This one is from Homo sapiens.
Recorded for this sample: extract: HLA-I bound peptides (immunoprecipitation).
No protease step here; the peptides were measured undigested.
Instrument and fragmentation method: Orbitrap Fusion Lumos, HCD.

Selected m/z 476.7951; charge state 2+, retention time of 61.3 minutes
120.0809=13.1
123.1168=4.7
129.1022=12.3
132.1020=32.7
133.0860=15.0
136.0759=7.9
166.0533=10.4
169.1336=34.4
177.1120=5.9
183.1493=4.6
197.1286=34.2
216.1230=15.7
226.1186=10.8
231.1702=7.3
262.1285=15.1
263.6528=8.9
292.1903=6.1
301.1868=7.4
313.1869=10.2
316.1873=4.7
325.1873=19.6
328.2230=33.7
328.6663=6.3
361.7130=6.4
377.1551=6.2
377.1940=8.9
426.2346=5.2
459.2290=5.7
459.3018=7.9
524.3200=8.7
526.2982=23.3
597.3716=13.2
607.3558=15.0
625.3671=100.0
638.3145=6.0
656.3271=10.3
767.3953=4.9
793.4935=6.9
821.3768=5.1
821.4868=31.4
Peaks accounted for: 132.1020 is y1, 169.1336 is int VP-CO, 197.1286 is int VP, 226.1186 is int PQ, 231.1702 is y2, 263.6528 is b5 2+, 301.1868 is b3, 313.1869 is b6 2+, 325.1873 is int PQV, 328.2230 is y3, 361.7130 is b7 2+, 426.2346 is int TPQV, 526.2982 is b5, 597.3716 is a6, 607.3558 is b6-H2O, 625.3671 is b6, 793.4935 is a8, 821.4868 is b8
Rank 1: KATPQVPVL - near certain, 99%
Mods: none
Molecular formula: C44H77N11O12
Calculated monoisotopic mass: 951.5753 Da
Error: +0.3 ppm
Explained intensity: 68%
Bond coverage: 5 of 8
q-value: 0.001
Organism: Homo sapiens
Order not shown by the fragments: K1-T3, P4-Q5